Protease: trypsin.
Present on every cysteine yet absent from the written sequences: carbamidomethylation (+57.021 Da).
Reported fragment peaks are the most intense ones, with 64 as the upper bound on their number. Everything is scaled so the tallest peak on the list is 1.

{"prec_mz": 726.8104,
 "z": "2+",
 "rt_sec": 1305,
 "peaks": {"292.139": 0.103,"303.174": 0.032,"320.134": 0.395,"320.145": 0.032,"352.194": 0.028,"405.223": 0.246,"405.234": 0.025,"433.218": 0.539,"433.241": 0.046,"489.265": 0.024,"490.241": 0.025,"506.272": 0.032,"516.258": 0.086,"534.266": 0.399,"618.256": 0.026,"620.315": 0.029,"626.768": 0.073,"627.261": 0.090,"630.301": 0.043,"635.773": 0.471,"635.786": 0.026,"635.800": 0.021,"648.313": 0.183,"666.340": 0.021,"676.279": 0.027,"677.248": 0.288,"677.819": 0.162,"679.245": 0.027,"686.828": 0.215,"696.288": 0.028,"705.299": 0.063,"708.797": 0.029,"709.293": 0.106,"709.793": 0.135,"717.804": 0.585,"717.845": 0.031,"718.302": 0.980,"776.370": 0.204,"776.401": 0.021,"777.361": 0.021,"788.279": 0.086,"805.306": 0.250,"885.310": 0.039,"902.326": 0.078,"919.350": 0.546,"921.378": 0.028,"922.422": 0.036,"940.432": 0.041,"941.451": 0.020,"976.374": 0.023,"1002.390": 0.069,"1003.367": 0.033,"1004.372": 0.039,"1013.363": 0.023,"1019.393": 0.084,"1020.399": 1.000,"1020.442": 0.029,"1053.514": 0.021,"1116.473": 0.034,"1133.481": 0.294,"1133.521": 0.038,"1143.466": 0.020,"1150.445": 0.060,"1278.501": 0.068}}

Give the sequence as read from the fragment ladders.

With m/z 726.8104 and charge 2+, the precursor has a neutral mass of 1451.606 Da.

y ions, from the C-terminus, starting at water plus a proton (19.018):
y2 303.174: +284.156 = maybe Q + R; order not shown
y ion 677.248: +374.074 = residues not identified by this step
y ion 805.306: +128.058 = Q
y ion 919.350: +114.044 = N
y ion 1020.399: +101.049 = T
y ion 1133.481: +113.082 = L/I
Remainder from the last y ion to MH+: 319.13 = residues not identified by this step

Here is the b series, read from the N-terminus and starting from a proton (1.007):
b ion 320.134: +319.127 = residues not identified by this step
b ion 433.218: +113.084 = L/I
b ion 534.266: +101.048 = T
b ion 648.313: +114.047 = N
b ion 776.370: +128.057 = Q
b ion 1019.393: +243.023 = Y(+79.97)
b ion 1150.445: +131.052 = M
b ion 1278.501: +128.056 = Q
Last b ion to MH+ minus water: 156.10 = R

These singly charged ions give only part of the sequence: [319.127]LTNQY[+79.9663]MQR. Mass does not tell L from I, so L stands for either.

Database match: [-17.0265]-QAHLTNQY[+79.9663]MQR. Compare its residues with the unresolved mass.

319.127 = [-17.0265]-QAH (calculated 319.128)
Peptide mass: 1451.602 Da (calculated).

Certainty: almost certain
Annotated peaks:
mz,ion
292.14,a(3)
303.17,y(2)
320.13,b(3)
405.22,a(4)
433.22,b(4)
506.27,a(5)
516.26,b(5)-H2O
534.27,b(5)
620.32,a(6)
626.77,y(9)-H2O++
627.26,y(9)-NH3++
630.30,b(6)-H2O
635.77,y(9)++
648.31,b(6)
677.25,y(4)
677.82,parent-H3PO4++
717.80,parent-H2O++
718.30,parent-NH3++
776.37,b(7)
788.28,y(5)-NH3
805.31,y(5)
902.33,y(6)-NH3
919.35,y(6)
1003.37,y(7)-NH3
1004.37,y(7)-NH3 13C
1019.39,b(8)
1020.40,y(7)
1116.47,y(8)-NH3
1133.48,y(8)
1150.45,b(9)
1278.50,b(10)